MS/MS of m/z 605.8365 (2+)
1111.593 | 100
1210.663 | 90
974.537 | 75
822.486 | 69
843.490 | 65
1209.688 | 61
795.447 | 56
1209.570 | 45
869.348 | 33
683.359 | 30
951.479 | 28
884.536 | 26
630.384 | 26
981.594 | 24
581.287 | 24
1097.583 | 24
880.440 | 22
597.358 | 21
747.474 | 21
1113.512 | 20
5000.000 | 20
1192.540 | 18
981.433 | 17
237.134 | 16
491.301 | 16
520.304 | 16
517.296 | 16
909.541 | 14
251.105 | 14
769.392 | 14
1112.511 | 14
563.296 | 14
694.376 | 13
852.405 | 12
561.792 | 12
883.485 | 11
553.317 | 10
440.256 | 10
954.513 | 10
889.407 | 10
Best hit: VHMNVLADALK
Posterior probability: 99%
Modifications: none | Molecular formula: C53H91N15O15S | Calculated mass: 1209.6540 Da | Error: +3.7 ppm | Stretches of unproven order: N4-V5, A7-D8, L10-K11
Matched peaks: 237.134 b2; 517.296 y5; 581.287 b5; 630.384 y6; 694.376 b6; 843.490 y8; 880.440 b8; 951.479 b9; 974.537 y9; 1111.593 y10; 1210.663 parent

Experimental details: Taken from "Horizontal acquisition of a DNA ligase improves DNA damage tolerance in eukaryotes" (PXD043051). Sample origin: Adineta vaga. Conditions of this sample: material: whole animal soluble protein extract. Peptides were produced with trypsin as the protease. Which instrument? timsTOF Pro.